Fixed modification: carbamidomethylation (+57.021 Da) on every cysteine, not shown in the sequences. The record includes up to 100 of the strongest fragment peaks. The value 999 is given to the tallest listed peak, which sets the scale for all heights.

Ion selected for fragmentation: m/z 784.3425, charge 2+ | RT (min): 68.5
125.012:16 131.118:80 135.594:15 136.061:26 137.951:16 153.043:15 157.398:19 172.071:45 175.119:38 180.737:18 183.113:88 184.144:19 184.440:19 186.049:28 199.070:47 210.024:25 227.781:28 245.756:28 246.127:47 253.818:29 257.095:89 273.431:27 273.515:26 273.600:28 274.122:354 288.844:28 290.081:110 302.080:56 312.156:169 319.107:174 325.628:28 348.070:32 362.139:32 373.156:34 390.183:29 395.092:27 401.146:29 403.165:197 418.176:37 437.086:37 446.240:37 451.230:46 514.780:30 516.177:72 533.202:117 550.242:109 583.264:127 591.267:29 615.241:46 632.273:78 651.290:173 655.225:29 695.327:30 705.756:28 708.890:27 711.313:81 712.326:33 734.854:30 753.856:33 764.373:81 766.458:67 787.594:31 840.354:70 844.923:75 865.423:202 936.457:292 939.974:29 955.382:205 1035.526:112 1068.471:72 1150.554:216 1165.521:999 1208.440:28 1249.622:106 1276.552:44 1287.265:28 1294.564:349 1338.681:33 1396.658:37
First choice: LCEPIDEMEFER [confident, 99%]
Mods: only the fixed ones | Monoisotopic mass: 1566.6694 Da | Error: +0.6 ppm | Matched intensity: 43% | Bonds covered: 8 of 11 | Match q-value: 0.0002 | Source protein: Uncharacterized protein (cbdbA592, A0A916NYC8) | Residues: 47-58 | Precursor neutral mass: 1566.670 Da
Peak labels: 175.119 y1 +R | 451.230 y3 +FE | 711.313 y5 +ME | 840.354 y6 +E | 955.382 y7 +D | 1068.471 y8 +I | 1165.521 y9 +P | 583.264 y9++ | 1294.564 y10 +E | 274.122 b2 +LC | 403.165 b3 +E | 1276.552 y10-H2O | 246.127 a2 | 290.081 int(CE)

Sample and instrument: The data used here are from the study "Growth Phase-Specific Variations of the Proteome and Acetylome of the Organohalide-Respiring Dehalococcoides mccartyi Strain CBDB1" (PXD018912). The sample derives from Dehalococcoides mccartyi CBDB1. Recorded for this sample: strain: CBDB1; material: cells; medium: carbonate-buffered synthetic medium with acetate, hydrogen and 1,2,3-trichlorobenzene. Digestion protease: trypsin.